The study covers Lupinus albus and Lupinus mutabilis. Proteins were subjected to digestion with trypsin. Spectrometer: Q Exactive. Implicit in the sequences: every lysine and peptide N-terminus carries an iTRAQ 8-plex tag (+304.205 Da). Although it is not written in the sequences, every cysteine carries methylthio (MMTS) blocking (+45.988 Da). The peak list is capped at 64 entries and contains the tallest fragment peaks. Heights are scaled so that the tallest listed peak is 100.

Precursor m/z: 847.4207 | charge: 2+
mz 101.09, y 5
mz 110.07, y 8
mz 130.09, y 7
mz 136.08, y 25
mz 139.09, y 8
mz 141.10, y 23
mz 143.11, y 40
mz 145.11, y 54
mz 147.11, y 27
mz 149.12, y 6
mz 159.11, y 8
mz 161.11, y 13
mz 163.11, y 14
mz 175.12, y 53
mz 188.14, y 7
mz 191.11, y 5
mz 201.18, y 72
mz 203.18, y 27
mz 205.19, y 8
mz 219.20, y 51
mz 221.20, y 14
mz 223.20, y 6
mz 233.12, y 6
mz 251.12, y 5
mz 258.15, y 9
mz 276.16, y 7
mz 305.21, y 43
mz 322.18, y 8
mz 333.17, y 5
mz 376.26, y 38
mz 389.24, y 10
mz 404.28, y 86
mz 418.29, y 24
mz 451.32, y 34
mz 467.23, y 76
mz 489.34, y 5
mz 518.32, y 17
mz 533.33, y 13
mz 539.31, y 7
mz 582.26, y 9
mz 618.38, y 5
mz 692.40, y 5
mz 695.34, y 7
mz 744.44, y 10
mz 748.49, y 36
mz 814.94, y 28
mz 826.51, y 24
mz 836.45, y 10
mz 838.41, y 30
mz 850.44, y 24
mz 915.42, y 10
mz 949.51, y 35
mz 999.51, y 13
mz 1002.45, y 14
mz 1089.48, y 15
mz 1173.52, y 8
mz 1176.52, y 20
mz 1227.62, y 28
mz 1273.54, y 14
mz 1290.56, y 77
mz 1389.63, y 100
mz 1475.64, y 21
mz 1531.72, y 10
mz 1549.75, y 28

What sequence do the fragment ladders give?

The precursor, m/z 847.4207 with charge state 2+, has neutral mass 1692.827 Da.

For the y series, read from the C-terminus and start from water plus a proton (19.018):
y1 175.12: +156.10 = R
y3 467.23: +292.11 = possibly E + Y
y4 582.26: +115.03 = D
y5 695.34: +113.08 = L/I
y7 915.42: +220.08 = possibly G + Y
y8 1002.45: +87.03 = S
y9 1089.48: +87.03 = S
y10 1176.52: +87.04 = S
y11 1290.56: +114.04 = N
Intact peptide (MH+) less the final y ion: 403.27 = V with the terminal +304.21

Starting from a proton (1.007), the b series reads from the N-terminus:
b1 404.28: +403.27 = V with the terminal +304.21
b2 518.32: +114.04 = N
b4 692.40: +174.08 = possibly S + S
b6 836.45: +144.05 = possibly G + S
b7 999.51: +163.06 = Y
b9 1227.62: +228.11 = possibly D + L/I, or E + V, or M + P
Last b ion to MH+ minus water: 448.20 = a gap (residues unknown)

Across the two ladders, b 836.45 to the complement of y 915.42: 57.03 = G

Sequence with mass gaps: VNSSSGYLD[gap 292.11]R. Mass does not tell L from I, so L stands for either.

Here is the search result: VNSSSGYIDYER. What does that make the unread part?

292.11: YE, 292.106 by calculation
Whole peptide: calculated 1692.826 Da, measured 1692.827.

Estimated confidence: confident
What each peak is: 175.12 y1, 467.23 y3, 582.26 y4, 695.34 y5, 915.42 y7, 1002.45 y8, 1089.48 y9, 1176.52 y10, 1290.56 y11, 404.28 b1, 518.32 b2, 692.40 b4, 836.45 b6, 999.51 b7, 1227.62 b9, 1273.54 y11-NH3, 838.41 precursor-H2O++, 305.21 intact tag